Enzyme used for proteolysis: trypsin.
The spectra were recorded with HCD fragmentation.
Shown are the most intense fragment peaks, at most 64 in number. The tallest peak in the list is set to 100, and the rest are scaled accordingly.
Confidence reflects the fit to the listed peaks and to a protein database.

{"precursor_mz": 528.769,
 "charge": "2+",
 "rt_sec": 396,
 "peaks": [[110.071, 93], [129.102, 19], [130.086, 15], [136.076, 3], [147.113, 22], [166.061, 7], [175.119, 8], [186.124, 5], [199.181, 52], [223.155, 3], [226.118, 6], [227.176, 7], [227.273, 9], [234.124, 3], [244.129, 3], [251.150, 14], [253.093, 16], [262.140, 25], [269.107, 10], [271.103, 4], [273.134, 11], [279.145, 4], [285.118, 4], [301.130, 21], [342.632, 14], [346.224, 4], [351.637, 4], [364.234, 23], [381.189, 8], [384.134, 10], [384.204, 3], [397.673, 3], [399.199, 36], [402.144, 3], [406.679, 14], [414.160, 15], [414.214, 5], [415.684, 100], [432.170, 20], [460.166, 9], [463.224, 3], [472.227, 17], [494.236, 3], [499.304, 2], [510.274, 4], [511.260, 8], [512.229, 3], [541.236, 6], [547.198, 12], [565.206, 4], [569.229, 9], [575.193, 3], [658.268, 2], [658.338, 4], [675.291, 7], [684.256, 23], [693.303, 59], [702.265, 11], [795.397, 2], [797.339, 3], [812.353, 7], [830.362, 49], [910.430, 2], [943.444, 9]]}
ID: IIHYMHDK
Confidence: 0.75
Lower-ranked matches: LIHYMHDK (0.20)
Assigned peaks (top candidate): 110.071 -> immonium H, 129.102 -> y1-H2O, 130.086 -> y1-NH3, 136.076 -> immonium Y, 147.113 -> y1, 199.181 -> a2, 223.155 -> IH-CO internal, 227.176 -> b2, 244.129 -> y2-H2O, 251.150 -> IH internal, 253.093 -> HD internal, 262.140 -> y2, 269.107 -> MH internal, 273.134 -> HY-CO internal, 301.130 -> HY internal, 346.224 -> b3-H2O, 364.234 -> b3, 381.189 -> y3-H2O, 384.134 -> MHD internal, 399.199 -> y3, 406.679 -> y6-H2O^2, 414.214 -> IHY internal, 415.684 -> y6^2, 432.170 -> HYM internal, 463.224 -> y7-H2O^2, 472.227 -> y7^2, 512.229 -> y4-H2O, 547.198 -> YMHD internal, 569.229 -> HYMH internal, 658.338 -> b5, 675.291 -> y5-H2O, 693.303 -> y5, 795.397 -> b6, 812.353 -> y6-H2O, 830.362 -> y6, 910.430 -> b7, 943.444 -> y7